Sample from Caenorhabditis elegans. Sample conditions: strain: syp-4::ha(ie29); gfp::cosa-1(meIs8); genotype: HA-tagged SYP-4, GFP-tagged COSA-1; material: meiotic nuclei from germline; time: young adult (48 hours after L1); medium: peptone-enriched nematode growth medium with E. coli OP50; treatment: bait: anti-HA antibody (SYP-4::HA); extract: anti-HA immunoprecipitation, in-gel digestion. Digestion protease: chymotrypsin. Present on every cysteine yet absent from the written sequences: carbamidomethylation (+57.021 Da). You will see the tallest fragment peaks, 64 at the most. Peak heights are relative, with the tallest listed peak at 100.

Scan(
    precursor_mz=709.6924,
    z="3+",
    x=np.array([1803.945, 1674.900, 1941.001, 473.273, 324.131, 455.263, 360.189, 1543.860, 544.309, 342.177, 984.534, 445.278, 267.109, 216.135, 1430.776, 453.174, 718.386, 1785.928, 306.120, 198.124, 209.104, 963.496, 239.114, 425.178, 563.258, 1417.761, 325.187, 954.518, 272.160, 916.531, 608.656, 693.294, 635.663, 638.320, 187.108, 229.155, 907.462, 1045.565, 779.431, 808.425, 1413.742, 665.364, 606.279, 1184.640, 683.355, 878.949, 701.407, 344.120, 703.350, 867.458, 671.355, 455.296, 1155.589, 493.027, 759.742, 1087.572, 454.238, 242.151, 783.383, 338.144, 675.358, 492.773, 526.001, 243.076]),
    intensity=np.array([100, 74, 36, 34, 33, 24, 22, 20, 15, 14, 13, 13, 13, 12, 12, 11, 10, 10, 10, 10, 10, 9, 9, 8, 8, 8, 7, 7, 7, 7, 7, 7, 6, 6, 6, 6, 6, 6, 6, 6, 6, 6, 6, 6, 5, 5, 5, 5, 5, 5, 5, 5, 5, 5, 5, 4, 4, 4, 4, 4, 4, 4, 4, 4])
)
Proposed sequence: DAHEMITQREVVSQRASVA
Probability correct: 0.99
Close rivals: none found
Mods: none
Molecular formula: C87H147N29O31S
Theoretical neutral mass: 2126.0539 Da
Mass error: +0.7 ppm
Share of listed intensity explained: 54%
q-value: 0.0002
Taxon: Caenorhabditis elegans
Neutral mass: 2126.055 Da
Termini: one end was not made by the enzyme
Order not shown by the fragments: Q8-R9, S13-A19
Marked peaks: [(718.386, "y7"), (916.531, "y9"), (1045.565, "y10"), (665.364, "y12++"), (1430.776, "y13"), (1543.860, "y14"), (1674.900, "y15"), (1803.945, "y16"), (1941.001, "y17"), (671.355, "y18+++"), (324.131, "b3"), (453.174, "b4"), (606.279, "b10++"), (1184.640, "y11-NH3"), (1413.742, "y13-NH3"), (1785.928, "y16-H2O"), (306.120, "b3-H2O"), (425.178, "a4"), (187.108, "internal-VS"), (209.104, "internal-AH"), (239.114, "internal-HE-CO"), (267.109, "internal-HE")]